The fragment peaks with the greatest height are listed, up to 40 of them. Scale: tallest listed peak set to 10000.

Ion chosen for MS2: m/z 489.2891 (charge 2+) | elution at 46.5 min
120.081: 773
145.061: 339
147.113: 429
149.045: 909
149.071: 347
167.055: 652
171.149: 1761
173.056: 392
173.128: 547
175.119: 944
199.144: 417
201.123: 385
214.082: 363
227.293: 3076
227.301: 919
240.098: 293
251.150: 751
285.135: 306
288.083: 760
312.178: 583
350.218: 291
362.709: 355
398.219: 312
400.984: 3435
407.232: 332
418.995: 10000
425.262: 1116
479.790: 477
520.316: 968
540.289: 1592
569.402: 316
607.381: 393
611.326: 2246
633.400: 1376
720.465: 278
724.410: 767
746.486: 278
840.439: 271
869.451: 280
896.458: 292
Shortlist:
#1 GSSLLLM(ox)LK, probability 0.90
PTMs: oxidation on M7
Elemental formula: C43H80N10O13S
Bonds covered: 6 of 8
Protein match: Leucyl-cystinyl aminopeptidase (LNPEP, Q9UIQ6)
Residues: 552-560
Species: Homo sapiens
Observed mass: 976.564 Da
Order not shown by the fragments: G1-S2, M7-L8
Matched peaks:
120.081: 773 <?>
145.061: 339 <b(2)>
147.113: 429 <y(1)>
149.045: 909 <?>
149.071: 347 <?>
167.055: 652 <?>
171.149: 1761 <?>
173.056: 392 <?>
173.128: 547 <?>
175.119: 944 <?>
199.144: 417 <?>
201.123: 385 <?>
214.082: 363 <b(3)-H2O>
227.293: 3076 <?>
227.301: 919 <?>
240.098: 293 <?>
251.150: 751 <?>
285.135: 306 <?>
288.083: 760 <?>
312.178: 583 <?>
350.218: 291 <?>
362.709: 355 <?>
398.219: 312 <?>
400.984: 3435 <?>
407.232: 332 <y(3)>
418.995: 10000 <?>
425.262: 1116 <?>
479.790: 477 <?>
520.316: 968 <y(4)>
540.289: 1592 <?>
569.402: 316 <y(5)-CH4SO>
607.381: 393 <?>
611.326: 2246 <?>
633.400: 1376 <y(5)>
720.465: 278 <?>
724.410: 767 <?>
746.486: 278 <y(6)>
840.439: 271 <?>
869.451: 280 <?>
896.458: 292 <?>

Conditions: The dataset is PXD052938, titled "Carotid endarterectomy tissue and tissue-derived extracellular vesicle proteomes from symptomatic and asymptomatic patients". Sample: Homo sapiens. Proteins were cut into peptides with trypsin. The instrument was Orbitrap Exploris 480, and the fragmentation method was HCD.